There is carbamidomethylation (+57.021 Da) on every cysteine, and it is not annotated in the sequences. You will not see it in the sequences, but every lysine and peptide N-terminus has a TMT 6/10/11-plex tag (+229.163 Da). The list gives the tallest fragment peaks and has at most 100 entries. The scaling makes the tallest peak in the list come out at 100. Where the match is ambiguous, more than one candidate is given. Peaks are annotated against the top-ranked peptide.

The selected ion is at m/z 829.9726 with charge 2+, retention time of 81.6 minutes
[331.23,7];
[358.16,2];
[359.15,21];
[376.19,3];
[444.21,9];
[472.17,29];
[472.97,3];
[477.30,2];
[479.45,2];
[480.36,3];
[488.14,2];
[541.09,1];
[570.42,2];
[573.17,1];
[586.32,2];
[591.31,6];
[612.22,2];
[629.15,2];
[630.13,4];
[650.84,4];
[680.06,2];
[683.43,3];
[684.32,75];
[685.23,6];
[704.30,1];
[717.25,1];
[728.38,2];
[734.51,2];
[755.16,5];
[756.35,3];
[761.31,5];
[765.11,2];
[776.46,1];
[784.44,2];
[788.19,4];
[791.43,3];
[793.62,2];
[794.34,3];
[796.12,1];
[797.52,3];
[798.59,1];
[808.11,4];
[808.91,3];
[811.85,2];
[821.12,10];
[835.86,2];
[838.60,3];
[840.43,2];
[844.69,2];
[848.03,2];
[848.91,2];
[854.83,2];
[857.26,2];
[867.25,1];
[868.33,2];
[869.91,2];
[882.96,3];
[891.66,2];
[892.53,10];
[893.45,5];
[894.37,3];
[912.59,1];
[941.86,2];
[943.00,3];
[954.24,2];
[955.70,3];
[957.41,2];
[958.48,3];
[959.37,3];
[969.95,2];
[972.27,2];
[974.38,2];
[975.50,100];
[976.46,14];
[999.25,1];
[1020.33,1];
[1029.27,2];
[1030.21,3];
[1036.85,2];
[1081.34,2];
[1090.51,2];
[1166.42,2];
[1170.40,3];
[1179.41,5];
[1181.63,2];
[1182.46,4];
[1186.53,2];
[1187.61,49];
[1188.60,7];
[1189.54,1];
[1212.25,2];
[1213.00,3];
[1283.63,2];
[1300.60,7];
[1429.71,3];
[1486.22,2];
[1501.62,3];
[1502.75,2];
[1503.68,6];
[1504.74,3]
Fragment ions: 376.19 y1, 477.30 y2, 591.31 y3, 791.43 y5, 975.50 y7, 1187.61 y9, 1300.60 y10, 650.84 y10++, 359.15 b1, 472.17 b2, 684.32 b4, 868.33 b6, 1182.46 b9, 957.41 y7-H2O, 958.48 y7-NH3, 331.23 a1, 444.21 a2, 840.43 a6, 821.12 prec-H2O++, 472.97 b2 M+1, 685.23 b4 M+1, 976.46 y7 M+1, 1188.60 y9 M+1
Peptide call: EIPDPSSINTK (0.99)
Modified residues: only the fixed ones | Elemental formula: C67[13C]8H125N15[15N]2O24 | Calculated monoisotopic mass: 1657.9292 Da | Mass error: +0.8 ppm | Matched intensity: 66% | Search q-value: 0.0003 | From protein: Plasma membrane calcium-transporting ATPase 2 (ATP2B2, Q01814) | Organism: Homo sapiens | Residues whose order the peaks leave open: P3-D4, P5-S6, S7-I8

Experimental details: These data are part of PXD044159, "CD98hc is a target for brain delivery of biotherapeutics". Sample from Homo sapiens. Protease used: trypsin. How were the spectra acquired? On Orbitrap Fusion, using CID. Fragments were measured at unit resolution, so match them within 0.5 m/z.